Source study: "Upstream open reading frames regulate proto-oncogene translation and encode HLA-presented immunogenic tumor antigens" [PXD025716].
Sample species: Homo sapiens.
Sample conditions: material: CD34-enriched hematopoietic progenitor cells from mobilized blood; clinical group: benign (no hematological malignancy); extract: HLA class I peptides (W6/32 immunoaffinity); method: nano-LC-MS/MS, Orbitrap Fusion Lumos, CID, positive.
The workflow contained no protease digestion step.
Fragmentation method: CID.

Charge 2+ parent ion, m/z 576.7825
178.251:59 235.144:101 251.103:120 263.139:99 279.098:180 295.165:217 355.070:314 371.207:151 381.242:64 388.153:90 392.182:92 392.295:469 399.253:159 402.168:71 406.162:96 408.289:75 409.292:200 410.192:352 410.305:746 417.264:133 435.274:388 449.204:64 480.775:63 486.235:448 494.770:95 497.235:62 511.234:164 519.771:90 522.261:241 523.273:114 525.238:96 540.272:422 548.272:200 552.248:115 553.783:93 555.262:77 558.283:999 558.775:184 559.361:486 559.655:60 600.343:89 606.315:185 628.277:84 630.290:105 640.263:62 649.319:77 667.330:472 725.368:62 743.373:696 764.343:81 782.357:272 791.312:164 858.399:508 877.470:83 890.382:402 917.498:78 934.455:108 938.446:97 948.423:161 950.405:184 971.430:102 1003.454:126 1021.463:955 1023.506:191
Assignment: ALWDSGLDYL [99%]
Mods: none; Chemical formula: C54H77N11O17; Theoretical neutral mass: 1151.5499 Da; Mass error: +0.5 ppm; Backbone bonds with an ion: 6 of 9; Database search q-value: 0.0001; From protein: Xaa-Pro aminopeptidase 1 (XPNPEP1, Q9NQW7); Protein positions: 475-484; Protein's organism: Homo sapiens; Order not shown by the fragments: A1-W3, S5-G6
Fragment matches: y2+ 295.165; b3+ 371.207; y3-H2O+ 392.182; y3+ 410.192; internal GLDY 449.204; b4+ 486.235; y4+ 523.273; b5-H2O+ 555.262; b6+ 630.290; y6-H2O+ 649.319; y6+ 667.330; b7-H2O+ 725.368; b7+ 743.373; y7-H2O+ 764.343; y7+ 782.357; b8+ 858.399; b9-H2O+ 1003.454; b9+ 1021.463